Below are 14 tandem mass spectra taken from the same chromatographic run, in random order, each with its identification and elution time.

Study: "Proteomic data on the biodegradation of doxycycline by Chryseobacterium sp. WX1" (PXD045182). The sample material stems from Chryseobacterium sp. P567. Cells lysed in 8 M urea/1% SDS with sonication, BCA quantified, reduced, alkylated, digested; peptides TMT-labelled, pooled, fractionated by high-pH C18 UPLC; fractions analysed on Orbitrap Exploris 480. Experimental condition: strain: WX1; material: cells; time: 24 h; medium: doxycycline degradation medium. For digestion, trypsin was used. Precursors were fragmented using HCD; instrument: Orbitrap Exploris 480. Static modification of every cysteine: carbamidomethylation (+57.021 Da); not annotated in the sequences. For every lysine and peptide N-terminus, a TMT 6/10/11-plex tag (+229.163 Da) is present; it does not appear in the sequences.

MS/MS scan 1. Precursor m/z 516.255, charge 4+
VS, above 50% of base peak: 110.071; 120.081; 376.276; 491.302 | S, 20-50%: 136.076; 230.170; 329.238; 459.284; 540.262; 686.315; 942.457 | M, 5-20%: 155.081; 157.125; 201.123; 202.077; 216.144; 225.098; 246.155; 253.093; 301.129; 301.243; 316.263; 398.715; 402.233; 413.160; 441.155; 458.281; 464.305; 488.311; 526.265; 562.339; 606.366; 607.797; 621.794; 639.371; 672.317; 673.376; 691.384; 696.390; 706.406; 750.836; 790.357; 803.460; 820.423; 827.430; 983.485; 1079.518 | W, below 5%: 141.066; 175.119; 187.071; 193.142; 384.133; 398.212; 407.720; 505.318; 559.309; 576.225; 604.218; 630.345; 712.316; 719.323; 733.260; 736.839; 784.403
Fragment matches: y1 +K = 376.276; y2 +D = 491.302; y2^2+ = 246.155; y3 +A = 562.339; y4 +E = 691.384; y5 +E = 820.423; y6 +Y = 983.485; y10^2+ = 712.316; b1 +V = 329.238; b3 +YF = 639.371; b4 +G = 696.390; b5 +M = 827.430; b6 +D = 942.457; b7 +H = 1079.518; b7^2+ = 540.262; b8^2+ +Y = 621.794; b9^2+ +E = 686.315; b10^2+ +E = 750.836; y4-18 = 673.376; a1 = 301.243; a2 = 464.305; AD internal = 187.071; DH-28 internal = 225.098; DH internal = 253.093; HY internal = 301.129; MDH internal = 384.133; GMDH internal = 441.155; imm. H = 110.071; imm. F = 120.081; imm. Y = 136.076; intact tag = 230.170
Sequences that fit: {"VYFGMDHYEEADK": 0.99}
RT (min): 30.7

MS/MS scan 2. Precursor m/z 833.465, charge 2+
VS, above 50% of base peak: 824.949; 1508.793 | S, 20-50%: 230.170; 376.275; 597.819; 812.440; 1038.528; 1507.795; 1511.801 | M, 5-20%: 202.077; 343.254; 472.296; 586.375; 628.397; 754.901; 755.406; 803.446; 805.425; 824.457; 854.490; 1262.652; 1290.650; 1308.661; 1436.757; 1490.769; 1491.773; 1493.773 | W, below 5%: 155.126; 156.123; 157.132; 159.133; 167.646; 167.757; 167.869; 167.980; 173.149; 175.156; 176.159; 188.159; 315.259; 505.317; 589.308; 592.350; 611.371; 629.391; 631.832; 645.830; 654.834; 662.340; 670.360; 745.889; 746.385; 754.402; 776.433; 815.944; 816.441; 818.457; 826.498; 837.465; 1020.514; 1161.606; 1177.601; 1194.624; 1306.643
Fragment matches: y1 +K = 376.275; y2 +E = 505.317; y3 +S = 592.350; y4 +Y = 755.406; y5 +G = 812.440; y7 +PE = 1038.528; y8 +R = 1194.624; y8^2+ = 597.819; y9^2+ +E = 662.340; b1 +L = 343.254; b2 +E = 472.296; b3 +R = 628.397; b5 +PE = 854.490; b8 +GYS = 1161.606; b9 +E = 1290.650; b9^2+ = 645.830; y7-18 = 1020.514; y8-17 = 1177.601; y8-17^2+ = 589.308; y9-17 = 1306.643; b3-17 = 611.371; b5-17 = 837.465; a1 = 315.259; a5 = 826.498; a9 = 1262.652; precursor-18^2+ = 824.457; precursor-17^2+ = 824.949; intact tag = 230.170
Sequences that fit: {"LERPEGYSEK": 0.99}
RT (min): 19.5

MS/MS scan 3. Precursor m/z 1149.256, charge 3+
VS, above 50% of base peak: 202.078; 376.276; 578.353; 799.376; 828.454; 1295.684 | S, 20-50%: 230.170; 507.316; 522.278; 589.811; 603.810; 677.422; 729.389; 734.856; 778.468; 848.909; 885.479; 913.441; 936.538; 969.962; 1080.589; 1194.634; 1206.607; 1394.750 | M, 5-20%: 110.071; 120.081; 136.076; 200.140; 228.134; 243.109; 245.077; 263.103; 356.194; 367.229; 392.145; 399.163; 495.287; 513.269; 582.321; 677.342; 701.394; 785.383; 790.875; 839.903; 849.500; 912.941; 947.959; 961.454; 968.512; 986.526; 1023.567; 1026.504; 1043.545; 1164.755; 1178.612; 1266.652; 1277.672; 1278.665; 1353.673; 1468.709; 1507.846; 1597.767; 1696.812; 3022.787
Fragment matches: y1 +K = 376.276; y2 +M = 507.316; y3 +A = 578.353; y4 +V = 677.422; y5 +T = 778.468; y6 +A = 849.500; y7 +S = 936.538; y8 +S = 1023.567; y9 +G = 1080.589; y10 +N = 1194.634; y11 +T = 1295.684; y12 +V = 1394.750; y13 +I = 1507.846; b1 +H = 367.229; b2 +Q = 495.287; b3 +S = 582.321; b4 +F = 729.389; b5 +V = 828.454; b6 +G = 885.479; b7 +T = 986.526; b8 +G = 1043.545; b8^2+ = 522.278; b9 +Y = 1206.607; b9^2+ = 603.810; b10 +F = 1353.673; b10^2+ = 677.342; b11 +D = 1468.709; b11^2+ = 734.856; b12^2+ +E = 799.376; b13 +V = 1696.812; b13^2+ = 848.909; b14^2+ +Q = 912.941; b15^2+ +N = 969.962; b16^2+ +I = 1026.504; y11-18 = 1277.672; y11-17 = 1278.665; b4-18^2+ = 356.194; b7-18 = 968.512; b8-18^2+ = 513.269; b13-18^2+ = 839.903; b15-17^2+ = 961.454; a4 = 701.394; a9 = 1178.612; VQ-28 internal = 200.140; VQ internal = 228.134; QN internal = 243.109; DE internal = 245.077; FD internal = 263.103; FDE internal = 392.145; imm. H = 110.071; imm. F = 120.081; imm. Y = 136.076; intact tag = 230.170; b14^2+ isotope = 913.441
Sequences that fit: {"HQSFVGTGYFDEVQNIVTNGSSATVAMK": 0.99}
RT (min): 41.0

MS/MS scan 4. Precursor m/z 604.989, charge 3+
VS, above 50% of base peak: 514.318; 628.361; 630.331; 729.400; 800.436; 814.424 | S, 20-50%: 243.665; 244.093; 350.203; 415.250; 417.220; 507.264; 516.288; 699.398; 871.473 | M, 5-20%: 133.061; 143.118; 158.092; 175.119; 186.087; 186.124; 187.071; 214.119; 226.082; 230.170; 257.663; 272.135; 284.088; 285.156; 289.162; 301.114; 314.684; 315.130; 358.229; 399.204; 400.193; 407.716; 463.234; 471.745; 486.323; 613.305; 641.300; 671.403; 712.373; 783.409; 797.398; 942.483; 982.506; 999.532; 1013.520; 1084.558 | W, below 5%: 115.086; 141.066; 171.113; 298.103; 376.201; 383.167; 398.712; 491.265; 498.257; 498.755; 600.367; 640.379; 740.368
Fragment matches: y1 +R = 175.119; y2 +N = 289.162; y3 +Q = 417.220; y4 +V = 516.288; y5 +N = 630.331; y6 +V = 729.400; y7 +A = 800.436; y8 +A = 871.473; y9 +Q = 999.532; b1 +Q = 358.229; b2 +G = 415.250; b3 +V = 514.318; b4 +N = 628.361; b5 +A = 699.398; b6 +D = 814.424; b7 +Q = 942.483; b8 +A = 1013.520; b9 +A = 1084.558; y1-17 = 158.092; y2-17 = 272.135; y3-17 = 400.193; y5-17 = 613.305; y6-17 = 712.373; y7-17 = 783.409; y9-17 = 982.506; b6-17 = 797.398; a3 = 486.323; a4 = 600.367; a5 = 671.403; AV-28 internal = 143.118; AV internal = 171.113; NA internal = 186.087; VN-28 internal = 186.124; AD internal = 187.071; VN internal = 214.119; DQ internal = 244.093; VNA internal = 285.156; NAD internal = 301.114; ADQ internal = 315.130; intact tag = 230.170
Sequences that fit: {"QGVNADQAAVNVQNR": 0.99}
RT (min): 17.5

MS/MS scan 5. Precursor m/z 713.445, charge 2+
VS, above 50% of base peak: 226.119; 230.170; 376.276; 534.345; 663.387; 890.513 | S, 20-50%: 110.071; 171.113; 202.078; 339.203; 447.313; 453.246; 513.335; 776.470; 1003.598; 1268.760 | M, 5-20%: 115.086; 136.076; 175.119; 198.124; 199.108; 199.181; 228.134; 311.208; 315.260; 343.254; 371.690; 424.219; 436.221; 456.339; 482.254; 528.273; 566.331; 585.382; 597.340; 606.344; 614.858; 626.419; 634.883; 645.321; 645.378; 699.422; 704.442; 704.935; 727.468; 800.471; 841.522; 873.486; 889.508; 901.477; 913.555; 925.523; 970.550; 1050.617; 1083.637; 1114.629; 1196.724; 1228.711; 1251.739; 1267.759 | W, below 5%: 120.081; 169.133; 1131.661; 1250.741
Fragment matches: y1 +K = 376.276; y2 +H = 513.335; y3 +L = 626.419; y4 +T = 727.468; y6 +EN = 970.550; y7 +L = 1083.637; b1 +L = 343.254; b2 +L = 456.339; b3 +E = 585.382; b4 +N = 699.422; b5 +T = 800.471; b6 +L = 913.555; b7 +H = 1050.617; a1 = 315.260; precursor-18^2+ = 704.442; precursor-17^2+ = 704.935; imm. H = 110.071; intact tag = 230.170
Sequences that fit: {"LLENTLHK": 0.99}
RT (min): 28.7

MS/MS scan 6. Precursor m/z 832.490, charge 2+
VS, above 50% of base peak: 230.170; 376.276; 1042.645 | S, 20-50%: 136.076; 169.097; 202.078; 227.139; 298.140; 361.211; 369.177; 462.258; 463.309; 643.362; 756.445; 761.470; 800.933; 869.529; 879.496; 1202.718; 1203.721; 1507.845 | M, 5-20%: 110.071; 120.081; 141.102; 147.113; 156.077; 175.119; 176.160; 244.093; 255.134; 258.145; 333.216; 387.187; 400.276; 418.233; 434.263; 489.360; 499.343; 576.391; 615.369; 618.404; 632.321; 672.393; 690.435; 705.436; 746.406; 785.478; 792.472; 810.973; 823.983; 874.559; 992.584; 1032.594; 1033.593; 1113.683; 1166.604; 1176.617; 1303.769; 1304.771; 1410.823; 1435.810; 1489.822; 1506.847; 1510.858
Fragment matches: y1 +K = 376.276; y2 +L = 489.360; y3 +E = 618.404; y4 +S = 705.436; y5 +S = 792.472; y6 +S = 879.496; y7 +I = 992.584; y9 +PI = 1202.718; y10 +T = 1303.769; b1 +M = 361.211; b2 +T = 462.258; b4 +PI = 672.393; b5 +I = 785.478; a1 = 333.216; a2 = 434.263; precursor-17^2+ = 823.983; intact tag = 230.170
Sequences that fit: {"MTPIISSSELK": 0.99}
RT (min): 34.6

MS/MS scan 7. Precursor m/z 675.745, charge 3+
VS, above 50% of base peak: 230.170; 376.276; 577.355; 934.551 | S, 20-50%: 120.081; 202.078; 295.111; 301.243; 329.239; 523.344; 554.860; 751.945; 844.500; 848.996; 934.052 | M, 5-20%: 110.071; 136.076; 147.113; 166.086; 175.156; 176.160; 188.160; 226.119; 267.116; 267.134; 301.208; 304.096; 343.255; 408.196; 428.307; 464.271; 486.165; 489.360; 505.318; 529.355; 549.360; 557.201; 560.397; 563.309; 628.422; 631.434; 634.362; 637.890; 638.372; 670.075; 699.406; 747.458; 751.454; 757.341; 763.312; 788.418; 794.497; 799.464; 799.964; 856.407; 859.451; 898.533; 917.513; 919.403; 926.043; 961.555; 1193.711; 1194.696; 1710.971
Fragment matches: y1 +K = 376.276; y2 +F = 523.344; y3 +D = 638.372; y4 +I = 751.454; y5^2+ +K = 554.860; y8^2+ +SSD = 699.406; y10^2+ +TV = 799.464; y11^2+ +V = 848.996; b1 +V = 329.239; b2 +V = 428.307; b3 +T = 529.355; b4 +V = 628.422; b7 +SSD = 917.513; b8^2+ +K = 637.890; b10^2+ +ID = 751.945; a1 = 301.243; precursor-17^3+ = 670.075; imm. F = 120.081; intact tag = 230.170; y10^2+ isotope = 799.964
Sequences that fit: {"VVTVSSDKIDFK": 0.99}
RT (min): 33.3

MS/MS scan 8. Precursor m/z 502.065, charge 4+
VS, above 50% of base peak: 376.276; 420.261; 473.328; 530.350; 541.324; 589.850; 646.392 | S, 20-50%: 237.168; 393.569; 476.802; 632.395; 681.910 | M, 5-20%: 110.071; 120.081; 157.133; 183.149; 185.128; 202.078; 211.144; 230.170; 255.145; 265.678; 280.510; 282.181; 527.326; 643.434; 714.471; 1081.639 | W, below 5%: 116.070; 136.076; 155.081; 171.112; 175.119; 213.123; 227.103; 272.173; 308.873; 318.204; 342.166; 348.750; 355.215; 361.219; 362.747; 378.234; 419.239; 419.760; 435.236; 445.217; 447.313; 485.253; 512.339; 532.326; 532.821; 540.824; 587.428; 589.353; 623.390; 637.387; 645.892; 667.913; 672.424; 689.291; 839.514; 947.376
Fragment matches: y1 +K = 376.276; y2 +P = 473.328; y2^2+ = 237.168; y3 +G = 530.350; y3^2+ = 265.678; y4 +L = 643.434; y5 +A = 714.471; y8^2+ +EPL = 527.326; b1 +K = 587.428; b2^2+ +H = 362.747; b3 +D = 839.514; b3^2+ = 420.261; b3^3+ = 280.510; b4^2+ +L = 476.802; b4^3+ = 318.204; b5 +E = 1081.639; b5^2+ = 541.324; b5^3+ = 361.219; b6^2+ +P = 589.850; b6^3+ = 393.569; b7^2+ +L = 646.392; b8^2+ +A = 681.910; y3-18 = 512.339; b7-18^2+ = 637.387; GP internal = 155.081; LA-28 internal = 157.133; LG internal = 171.112; PL-28 internal = 183.149; LA internal = 185.128; PL internal = 211.144; EP internal = 227.103; PLA internal = 282.181; imm. H = 110.071; intact tag = 230.170
Sequences that fit: {"KHDLEPLALGPK": 0.99}
RT (min): 29.3

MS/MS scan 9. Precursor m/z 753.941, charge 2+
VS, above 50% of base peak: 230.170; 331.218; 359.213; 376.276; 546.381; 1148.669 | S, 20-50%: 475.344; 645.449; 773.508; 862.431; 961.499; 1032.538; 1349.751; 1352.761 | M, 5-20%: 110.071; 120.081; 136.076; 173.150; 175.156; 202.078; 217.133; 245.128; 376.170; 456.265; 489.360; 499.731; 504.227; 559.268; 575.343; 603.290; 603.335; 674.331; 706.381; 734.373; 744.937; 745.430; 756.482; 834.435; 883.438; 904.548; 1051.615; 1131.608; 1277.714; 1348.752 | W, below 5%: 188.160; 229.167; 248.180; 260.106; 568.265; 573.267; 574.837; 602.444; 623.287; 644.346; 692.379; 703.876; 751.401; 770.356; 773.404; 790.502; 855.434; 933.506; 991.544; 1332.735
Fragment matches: y1 +K = 376.276; y2 +V = 475.344; y3 +A = 546.381; y4 +V = 645.449; y5 +Q = 773.508; y6 +M = 904.548; y7 +F = 1051.615; y8 +P = 1148.669; y8^2+ = 574.837; b1 +E = 359.213; b2 +P = 456.265; b3 +F = 603.335; b4 +M = 734.373; b5 +Q = 862.431; b6 +V = 961.499; b7 +A = 1032.538; b8 +V = 1131.608; y5-17 = 756.482; a1 = 331.218; a3 = 575.343; a4 = 706.381; a5 = 834.435; a6 = 933.506; precursor-18^2+ = 744.937; precursor-17^2+ = 745.430; PF-28 internal = 217.133; PF internal = 245.128; MQ internal = 260.106; PFM internal = 376.170; PFMQ internal = 504.227; PFMQVA internal = 674.331; imm. F = 120.081; intact tag = 230.170
Sequences that fit: {"EPFMQVAVK": 0.99}
RT (min): 34.6

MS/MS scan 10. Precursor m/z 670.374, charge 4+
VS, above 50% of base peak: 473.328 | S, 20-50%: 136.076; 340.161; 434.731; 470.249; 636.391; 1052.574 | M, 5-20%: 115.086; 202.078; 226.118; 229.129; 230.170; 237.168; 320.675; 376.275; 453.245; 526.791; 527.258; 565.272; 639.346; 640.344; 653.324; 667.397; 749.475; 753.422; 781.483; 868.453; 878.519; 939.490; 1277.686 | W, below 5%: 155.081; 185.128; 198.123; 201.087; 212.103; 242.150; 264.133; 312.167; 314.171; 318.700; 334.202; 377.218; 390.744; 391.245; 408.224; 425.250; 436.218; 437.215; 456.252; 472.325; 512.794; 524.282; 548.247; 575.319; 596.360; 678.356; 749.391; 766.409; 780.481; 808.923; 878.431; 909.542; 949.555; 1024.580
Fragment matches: y1 +K = 376.275; y2 +P = 473.328; y2^2+ = 237.168; y3 +Y = 636.391; y3^2+ = 318.700; y4 +L = 749.475; y5 +E = 878.519; y6 +A = 949.555; b2 +CH = 527.258; b2^2+ = 264.133; b3 +I = 640.344; b3^2+ = 320.675; b4 +I = 753.422; b4^2+ = 377.218; b5 +D = 868.453; b5^2+ = 434.731; b6 +A = 939.490; b6^2+ = 470.249; b7 +L = 1052.574; b7^2+ = 526.791; b8^2+ +P = 575.319; b9 +Q = 1277.686; b9^2+ = 639.346; b13^2+ = 808.923; a7 = 1024.580; PG internal = 155.081; AL internal = 185.128; PQ-28 internal = 198.123; AE internal = 201.087; PGG internal = 212.103; PQ internal = 226.118; QL internal = 242.150; LAE internal = 314.171; QPGG internal = 340.161; PQPGG internal = 437.215; PGGQL internal = 453.245; PGGQLA internal = 524.282; PQPGGQ internal = 565.272; imm. Y = 136.076; intact tag = 230.170
Sequences that fit: {"CHIIDALPQPGGQLAELYPK": 0.99}
RT (min): 38.3

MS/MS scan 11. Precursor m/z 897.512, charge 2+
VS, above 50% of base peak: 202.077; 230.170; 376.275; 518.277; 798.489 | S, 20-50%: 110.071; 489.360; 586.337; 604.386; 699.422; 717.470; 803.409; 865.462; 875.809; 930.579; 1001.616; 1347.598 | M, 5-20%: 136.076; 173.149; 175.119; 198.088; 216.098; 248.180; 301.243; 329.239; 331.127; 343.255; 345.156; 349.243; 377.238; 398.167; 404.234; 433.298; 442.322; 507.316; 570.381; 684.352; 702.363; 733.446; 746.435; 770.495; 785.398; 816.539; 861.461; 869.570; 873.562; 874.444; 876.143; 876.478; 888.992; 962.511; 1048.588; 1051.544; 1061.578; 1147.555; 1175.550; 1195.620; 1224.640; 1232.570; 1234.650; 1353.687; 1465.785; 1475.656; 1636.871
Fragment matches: y1 +K = 376.275; y2 +G = 433.298; y5 +NAQ = 746.435; y6 +D = 861.461; y7 +T = 962.511; y8 +V = 1061.578; y9 +Y = 1224.640; y11 +LQ = 1465.785; b1 +V = 329.239; b2 +L = 442.322; b3 +Q = 570.381; b4 +Y = 733.446; b7 +VTD = 1048.588; a1 = 301.243; precursor-17^2+ = 888.992; imm. Y = 136.076; intact tag = 230.170
Sequences that fit: {"VLQYVTDNAQGK": 0.99}
RT (min): 33.6

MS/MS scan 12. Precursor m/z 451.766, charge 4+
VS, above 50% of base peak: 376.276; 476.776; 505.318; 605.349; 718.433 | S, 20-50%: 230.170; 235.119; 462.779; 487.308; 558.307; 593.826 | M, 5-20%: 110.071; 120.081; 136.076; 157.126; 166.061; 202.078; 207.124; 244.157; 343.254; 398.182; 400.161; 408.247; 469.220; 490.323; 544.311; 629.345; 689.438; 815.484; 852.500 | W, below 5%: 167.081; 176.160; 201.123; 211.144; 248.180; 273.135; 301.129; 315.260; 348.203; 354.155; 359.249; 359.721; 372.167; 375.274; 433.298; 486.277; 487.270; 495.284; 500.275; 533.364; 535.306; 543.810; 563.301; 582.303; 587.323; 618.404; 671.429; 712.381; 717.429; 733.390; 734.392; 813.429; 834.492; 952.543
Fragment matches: y1 +K = 376.276; y2 +E = 505.318; y3 +L = 618.404; y4 +A = 689.438; y5 +Y = 852.500; y6^2+ +H = 495.284; y7^2+ +P = 543.810; b1 +L = 343.254; b2 +F = 490.323; b3 +D = 605.349; b4 +I = 718.433; b5 +P = 815.484; b6 +H = 952.543; b6^2+ = 476.776; b7^2+ +Y = 558.307; b8^2+ +A = 593.826; y1-17 = 359.249; y2-18 = 487.308; y2-18^2+ = 244.157; y4-18 = 671.429; y5-18 = 834.492; y6-18^2+ = 486.277; a1 = 315.260; PH-28 internal = 207.124; IP internal = 211.144; PH internal = 235.119; HY-28 internal = 273.135; HY internal = 301.129; IPH internal = 348.203; HYA internal = 372.167; PHY internal = 398.182; PHYA internal = 469.220; PHYAL internal = 582.303; imm. H = 110.071; imm. F = 120.081; imm. Y = 136.076; intact tag = 230.170
Sequences that fit: {"LFDIPHYALEK": 0.99}
RT (min): 39.2

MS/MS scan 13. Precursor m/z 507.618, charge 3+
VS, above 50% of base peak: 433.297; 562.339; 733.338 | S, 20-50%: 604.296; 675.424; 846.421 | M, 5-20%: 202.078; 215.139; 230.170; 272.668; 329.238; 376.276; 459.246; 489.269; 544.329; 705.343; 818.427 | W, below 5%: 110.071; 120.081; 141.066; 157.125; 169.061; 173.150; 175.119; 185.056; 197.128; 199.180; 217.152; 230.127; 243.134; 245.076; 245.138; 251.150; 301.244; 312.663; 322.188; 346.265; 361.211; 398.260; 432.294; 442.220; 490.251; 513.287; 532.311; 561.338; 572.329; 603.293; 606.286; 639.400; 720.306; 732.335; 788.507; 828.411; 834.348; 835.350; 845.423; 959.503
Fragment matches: y1 +K = 376.276; y2 +G = 433.297; y2^2+ = 217.152; y3 +E = 562.339; y4 +L = 675.424; y5 +I = 788.507; b1 +V = 329.238; b2 +C = 489.269; b3 +D = 604.296; b4 +E = 733.338; b5 +I = 846.421; b6 +L = 959.503; y3-18 = 544.329; y3-18^2+ = 272.668; b5-18 = 828.411; a1 = 301.244; a4 = 705.343; a5 = 818.427; EI-28 internal = 215.139; EI internal = 243.134; DE internal = 245.076; intact tag = 230.170
Sequences that fit: {"VCDEILEGK": 0.99}
RT (min): 31.1

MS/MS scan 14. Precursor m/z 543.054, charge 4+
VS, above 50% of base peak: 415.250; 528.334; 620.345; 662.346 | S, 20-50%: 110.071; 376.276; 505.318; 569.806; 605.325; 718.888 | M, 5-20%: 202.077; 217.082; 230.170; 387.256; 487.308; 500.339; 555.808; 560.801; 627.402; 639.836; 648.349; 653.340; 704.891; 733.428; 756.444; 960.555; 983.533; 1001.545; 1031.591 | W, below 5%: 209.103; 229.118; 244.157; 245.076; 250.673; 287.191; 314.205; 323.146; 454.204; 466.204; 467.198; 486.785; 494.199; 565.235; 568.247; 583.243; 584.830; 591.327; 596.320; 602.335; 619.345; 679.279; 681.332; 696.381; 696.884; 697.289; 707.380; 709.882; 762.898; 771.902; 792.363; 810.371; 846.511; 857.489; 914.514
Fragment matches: y1 +K = 376.276; y2 +E = 505.318; y3 +D = 620.345; y4 +I = 733.428; y5 +L = 846.511; y6 +N = 960.555; y7 +A = 1031.591; y8^2+ +H = 584.830; y11^2+ +TGS = 707.380; y12^2+ +E = 771.902; b1 +G = 287.191; b2 +Q = 415.250; b3 +I = 528.334; b4 +V = 627.402; b5 +E = 756.444; b6 +T = 857.489; b7 +G = 914.514; b8 +S = 1001.545; b9^2+ +H = 569.806; b10^2+ +A = 605.325; b11^2+ +N = 662.346; b12^2+ +L = 718.888; y2-18 = 487.308; y2-18^2+ = 244.157; y3-18 = 602.335; y9-18^2+ = 619.345; y10-17^2+ = 648.349; y12-18^2+ = 762.898; b8-18 = 983.533; b9-18^2+ = 560.801; b10-18^2+ = 596.320; b11-18^2+ = 653.340; b12-18^2+ = 709.882; a2 = 387.256; a3 = 500.339; HA internal = 209.103; DE-28 internal = 217.082; VE internal = 229.118; DE internal = 245.076; HAN internal = 323.146; imm. H = 110.071; intact tag = 230.170
Sequences that fit: {"GQIVETGSHANLIDEK": 0.99}
RT (min): 26.5